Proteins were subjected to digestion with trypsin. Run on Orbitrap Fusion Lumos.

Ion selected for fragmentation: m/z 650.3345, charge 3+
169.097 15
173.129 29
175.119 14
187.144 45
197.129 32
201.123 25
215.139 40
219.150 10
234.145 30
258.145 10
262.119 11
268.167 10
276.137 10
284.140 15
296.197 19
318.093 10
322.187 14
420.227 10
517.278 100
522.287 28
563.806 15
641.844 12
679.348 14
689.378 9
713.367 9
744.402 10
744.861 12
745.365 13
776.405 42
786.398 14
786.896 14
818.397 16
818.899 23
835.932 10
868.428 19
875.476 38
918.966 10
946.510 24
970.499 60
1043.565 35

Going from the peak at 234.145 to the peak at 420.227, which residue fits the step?
The interval measures 186.082 and matches tryptophan (W), residue mass 186.079.

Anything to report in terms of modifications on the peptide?
Yes: oxidation on M7.

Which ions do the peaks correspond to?
234.145 = y(2), 420.227 = y(3), 517.278 = y(4), 744.402 = y(6), 970.499 = y(8), 744.861 = y(12) 2+, 818.397 = y(13) 2+, 215.139 = b(2), 786.398 = y(13)-CH4SO 2+, 197.129 = b(2)-H2O, 296.197 = b(3)-H2O, 187.144 = a(2), 173.129 = int. TV-CO, 201.123 = int. TV, 262.119 = int. FN, 276.137 = int. M[Oxidation]K, 284.140 = int. PW, 745.365 = y(12) 2+ 13C, 786.896 = y(13)-CH4SO 2+ 13C, 818.899 = y(13) 2+ 13C

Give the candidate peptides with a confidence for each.
ITVFNEM[Oxidation]KPENIPWSK
Confidence in the match: almost certain

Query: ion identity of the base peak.
m/z 517.278 corresponds to y(4), i.e. the last 4 residues (PWSK), charge 1+.

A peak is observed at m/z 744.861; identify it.
The peak at m/z 744.861 comes from y(12) 2+, that is, the last 12 residues (NEMKPENIPWSK), charge 2+.

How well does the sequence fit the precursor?
The deviation from the calculated m/z of 650.3328 is +2.7 ppm.